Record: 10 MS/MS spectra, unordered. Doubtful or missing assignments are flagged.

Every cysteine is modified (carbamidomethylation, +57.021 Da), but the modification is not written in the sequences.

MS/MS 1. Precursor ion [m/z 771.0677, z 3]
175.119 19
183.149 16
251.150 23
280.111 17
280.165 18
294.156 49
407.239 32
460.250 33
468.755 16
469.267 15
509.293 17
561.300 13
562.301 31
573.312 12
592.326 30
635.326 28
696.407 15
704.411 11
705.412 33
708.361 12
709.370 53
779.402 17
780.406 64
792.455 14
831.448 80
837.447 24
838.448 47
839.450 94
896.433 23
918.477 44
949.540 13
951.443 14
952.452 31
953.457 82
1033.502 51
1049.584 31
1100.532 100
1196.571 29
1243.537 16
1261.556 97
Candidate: QINIINLASFYDSPVFQANR with an M+1 precursor (very likely)
Monoisotopic mass: 2309.1804 Da; Protein: DNA replication licensing factor MCM2 (NEMVEDRAFT_v1g191344, A7SMI2)
Marked peaks: 831.45 [y(7)] | 1033.50 [y(9)] | 918.48 [y(8)] | 1196.57 [y(10)] | 635.33 [y(5)] | 175.12 [y(1)] | 696.41 [b(6)] | 792.46 [b(7)-NH3] | 949.54 [b(9)-H2O]

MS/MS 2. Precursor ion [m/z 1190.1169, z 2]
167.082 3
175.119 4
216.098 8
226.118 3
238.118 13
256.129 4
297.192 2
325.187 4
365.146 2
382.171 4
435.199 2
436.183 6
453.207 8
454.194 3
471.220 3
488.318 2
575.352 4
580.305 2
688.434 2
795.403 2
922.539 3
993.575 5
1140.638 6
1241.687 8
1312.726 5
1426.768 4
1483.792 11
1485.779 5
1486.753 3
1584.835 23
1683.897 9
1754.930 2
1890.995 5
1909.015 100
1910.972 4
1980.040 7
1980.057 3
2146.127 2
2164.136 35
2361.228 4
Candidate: DCPGIALDRAKTEALEITHLR (long shot); or YPITQYQPVYFIADSFLSAR (long shot)
Marked peaks for the leading candidate: 175.12 [y(1)]

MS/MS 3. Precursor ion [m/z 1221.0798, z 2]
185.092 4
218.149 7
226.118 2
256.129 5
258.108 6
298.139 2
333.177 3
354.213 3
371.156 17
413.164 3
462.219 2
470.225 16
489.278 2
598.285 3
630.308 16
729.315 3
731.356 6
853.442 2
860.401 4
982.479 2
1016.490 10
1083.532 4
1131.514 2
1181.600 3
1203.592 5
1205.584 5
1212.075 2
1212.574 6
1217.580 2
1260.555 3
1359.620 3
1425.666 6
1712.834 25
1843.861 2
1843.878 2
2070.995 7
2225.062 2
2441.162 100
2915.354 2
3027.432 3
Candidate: [Carbamyl]-AAADVQMPQKVENGVETPAEDAK (long shot); or AAADVQMPQK[Carbamyl]VENGVETPAEDAK (long shot)
Marked peaks for the leading candidate: 2441.16 [precursor] | 630.31 [y(6)] | 1016.49 [y(10)] | 218.15 [y(2)] | 258.11 [internal AAD] | 731.36 [y(7)] | 1212.57 [precursor-NH3^2] | 1425.67 [b(13)] | 1083.53 [b(10)] | 860.40 [y(8)] | 413.16 [internal PAED] | 333.18 [y(3)] | 354.21 [internal PQK] | 462.22 [y(4)] | 1212.08 [precursor-H2O^2] | 298.14 [internal PAE]

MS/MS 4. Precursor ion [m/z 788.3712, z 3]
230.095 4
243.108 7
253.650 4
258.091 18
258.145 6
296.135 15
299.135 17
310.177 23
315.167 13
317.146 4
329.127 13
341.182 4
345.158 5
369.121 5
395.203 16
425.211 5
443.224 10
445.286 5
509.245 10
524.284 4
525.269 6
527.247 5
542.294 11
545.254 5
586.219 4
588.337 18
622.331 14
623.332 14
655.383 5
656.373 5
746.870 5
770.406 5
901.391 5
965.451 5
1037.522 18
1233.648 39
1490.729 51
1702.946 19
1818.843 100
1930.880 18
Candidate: SATGVEPCAPCPVGTYQPDKTK (very likely)
Monoisotopic mass: 2362.0933 Da; Protein: Sushi, von Willebrand factor type A, EGF and pentraxin domain-containing protein 1-like (NEMVEDRAFT_v1g125015, A7SNM7)
Marked peaks: 1818.84 [y(16)] | 1490.73 [y(13)] | 1233.65 [y(11)] | 1037.52 [y(9)] | 258.09 [internal PC] | 588.34 [y(5)] | 1930.88 [y(17)-NH3] | 299.14 [b(4)-H2O] | 329.13 [internal PCA] | 258.15 [internal TGV] | 965.45 [y(17)-H2O^2] | 527.25 [b(6)-H2O] | 545.25 [b(6)] | 230.10 [internal PC-CO] | 317.15 [b(4)] | 341.18 [internal PDK]

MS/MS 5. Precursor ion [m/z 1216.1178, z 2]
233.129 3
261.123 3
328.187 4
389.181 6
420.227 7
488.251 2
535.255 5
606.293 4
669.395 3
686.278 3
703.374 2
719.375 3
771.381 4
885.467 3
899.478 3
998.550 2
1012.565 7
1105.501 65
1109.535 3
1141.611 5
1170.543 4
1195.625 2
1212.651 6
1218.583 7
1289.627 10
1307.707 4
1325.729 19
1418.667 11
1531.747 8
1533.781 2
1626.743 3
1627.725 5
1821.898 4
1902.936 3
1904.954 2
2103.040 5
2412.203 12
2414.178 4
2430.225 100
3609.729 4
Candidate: VLDLSENKLEAIPCELADCLK with an M+1 precursor (near certain)
Monoisotopic mass: 2429.2182 Da; Protein: Leucine-rich repeat-containing protein 47 (NEMVEDRAFT_v1g203816, A7RY02)
Marked peaks: 2430.23 [precursor] | 1105.50 [y(9)] | 1325.73 [b(12)] | 1418.67 [y(12)] | 1289.63 [y(11)] | 1531.75 [y(13)] | 1218.58 [y(10)] | 420.23 [y(3)] | 1012.57 [b(9)] | 1212.65 [b(11)] | 1141.61 [b(10)] | 2103.04 [y(18)] | 535.26 [y(4)] | 606.29 [y(5)] | 328.19 [b(3)] | 1307.71 [b(12)-H2O] | 771.38 [b(7)] | 719.38 [y(6)] | 899.48 [b(8)] | 686.28 [internal PCELAD] | 1109.54 [y(19)^2] | 1902.94 [y(16)] | 1195.63 [b(11)-NH3] | 703.37 [b(13)-NH3^2]

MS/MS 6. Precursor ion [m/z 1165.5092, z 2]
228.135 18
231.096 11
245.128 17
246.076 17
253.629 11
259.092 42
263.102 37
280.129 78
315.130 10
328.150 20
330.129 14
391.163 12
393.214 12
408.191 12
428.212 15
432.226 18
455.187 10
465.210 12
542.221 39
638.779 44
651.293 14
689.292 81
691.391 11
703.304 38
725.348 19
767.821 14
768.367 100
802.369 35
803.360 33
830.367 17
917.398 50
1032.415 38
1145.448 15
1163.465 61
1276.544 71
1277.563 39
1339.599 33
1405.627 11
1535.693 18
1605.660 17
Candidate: SPNDQFLDDMIEEASGSTINF (near certain)
Monoisotopic mass: 2329.0056 Da
Marked peaks: 689.29 [b(6)] | 280.13 [y(2)] | 1276.54 [b(11)] | 1163.47 [b(10)] | 917.40 [b(8)] | 259.09 [internal EE] | 542.22 [b(5)] | 1032.42 [b(9)] | 263.10 [y(2)-NH3] | 802.37 [b(7)] | 725.35 [y(7)] | 228.14 [internal IN] | 1605.66 [b(14)] | 1145.45 [b(10)-H2O] | 330.13 [internal EEA] | 393.21 [y(3)] | 391.16 [internal DQF] | 231.10 [internal EE-CO] | 455.19 [internal PNDQ]

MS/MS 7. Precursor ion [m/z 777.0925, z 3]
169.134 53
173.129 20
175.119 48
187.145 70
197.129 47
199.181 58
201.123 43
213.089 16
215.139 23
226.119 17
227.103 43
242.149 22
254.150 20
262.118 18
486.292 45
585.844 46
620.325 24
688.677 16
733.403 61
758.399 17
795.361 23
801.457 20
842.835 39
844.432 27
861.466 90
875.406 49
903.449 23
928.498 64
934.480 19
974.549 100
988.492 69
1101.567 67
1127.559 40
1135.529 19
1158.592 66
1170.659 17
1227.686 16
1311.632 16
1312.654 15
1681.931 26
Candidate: YVQHAFELLGPVLQLSSLGEK with an M+1 precursor (very likely)
Monoisotopic mass: 2327.2525 Da; Protein: Protein FAM114A2 (NEMVEDRAFT_v1g79947, A7RFE5)
Marked peaks: 974.55 [y(9)] | 861.47 [y(8)] | 988.49 [b(8)] | 1101.57 [b(9)] | 1158.59 [b(10)] | 733.40 [y(7)] | 169.13 [internal PV-CO] | 875.41 [b(7)] | 197.13 [internal PV] | 585.84 [y(11)^2] | 201.12 [internal LS] | 844.43 [y(8)-NH3] | 620.33 [y(6)] | 242.15 [internal LQ] | 254.15 [internal GPV] | 173.13 [internal LS-CO] | 1170.66 [y(11)] | 1227.69 [y(12)]

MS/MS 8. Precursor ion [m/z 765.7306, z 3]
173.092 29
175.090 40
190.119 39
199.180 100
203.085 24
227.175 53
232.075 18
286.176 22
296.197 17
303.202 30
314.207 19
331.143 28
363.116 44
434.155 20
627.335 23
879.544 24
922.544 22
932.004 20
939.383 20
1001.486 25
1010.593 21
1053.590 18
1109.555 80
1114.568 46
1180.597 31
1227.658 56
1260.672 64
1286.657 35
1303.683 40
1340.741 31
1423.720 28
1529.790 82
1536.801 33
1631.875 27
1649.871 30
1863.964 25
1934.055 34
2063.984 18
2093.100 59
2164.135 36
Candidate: MACAVLLLDKAPTFHHMQVL (near certain)
Monoisotopic mass: 2294.1738 Da; Protein: Vitellogenin (NEMVEDRAFT_v1g205229, A7S177)
Marked peaks: 1109.56 [y(9)] | 2093.10 [y(18)] | 363.12 [b(3)] | 175.09 [a(2)] | 2164.14 [y(19)] | 1536.80 [y(13)] | 1180.60 [y(10)] | 1649.87 [y(14)] | 331.14 [internal CAV] | 1423.72 [y(12)] | 1631.88 [y(14)-H2O] | 203.09 [b(2)] | 627.34 [y(5)] | 434.16 [b(4)]

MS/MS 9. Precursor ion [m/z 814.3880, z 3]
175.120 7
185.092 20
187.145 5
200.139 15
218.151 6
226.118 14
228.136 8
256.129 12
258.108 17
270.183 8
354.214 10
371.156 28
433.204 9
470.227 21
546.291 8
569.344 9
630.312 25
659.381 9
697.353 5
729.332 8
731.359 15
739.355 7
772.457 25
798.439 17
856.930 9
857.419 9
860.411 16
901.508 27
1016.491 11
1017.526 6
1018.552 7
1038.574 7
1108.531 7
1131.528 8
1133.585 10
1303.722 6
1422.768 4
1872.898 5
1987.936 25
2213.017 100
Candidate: NLPQDFQDCHFHPSTTNILR with an M+1 precursor (very likely)
Monoisotopic mass: 2439.1390 Da; Protein: Uncharacterized protein (NEMVEDRAFT_v1g211581, A7SFR8)
Marked peaks: 2213.02 [y(18)] | 901.51 [y(8)] | 1987.94 [y(16)] | 200.14 [a(2)] | 228.14 [b(2)] | 175.12 [y(1)] | 1038.57 [y(9)] | 1872.90 [y(15)]

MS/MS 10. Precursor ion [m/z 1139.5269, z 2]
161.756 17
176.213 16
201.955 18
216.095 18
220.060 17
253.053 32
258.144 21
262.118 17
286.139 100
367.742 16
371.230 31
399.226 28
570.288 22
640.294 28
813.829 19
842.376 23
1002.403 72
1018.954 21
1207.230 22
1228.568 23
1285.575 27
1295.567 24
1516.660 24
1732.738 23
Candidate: AVDIFNTCAGLICAMSDYQK with an M+1 precursor (very likely)
Monoisotopic mass: 2276.0276 Da
Marked peaks: 286.14 [b(3)] | 1002.40 [y(8)] | 371.23 [a(4)] | 640.29 [y(5)] | 399.23 [b(4)] | 1285.58 [y(11)] | 1516.66 [y(13)] | 1228.57 [y(10)] | 842.38 [y(7)] | 258.14 [a(3)] | 262.12 [internal FN]

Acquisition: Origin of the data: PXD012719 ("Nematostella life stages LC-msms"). Biological source: Nematostella vectensis. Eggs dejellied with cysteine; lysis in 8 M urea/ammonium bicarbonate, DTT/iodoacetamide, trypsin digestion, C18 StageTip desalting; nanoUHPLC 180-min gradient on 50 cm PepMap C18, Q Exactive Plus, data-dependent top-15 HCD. Digestion enzyme: trypsin. Fragment m/z values are singly charged equivalents where a charge could be assigned, and as recorded otherwise.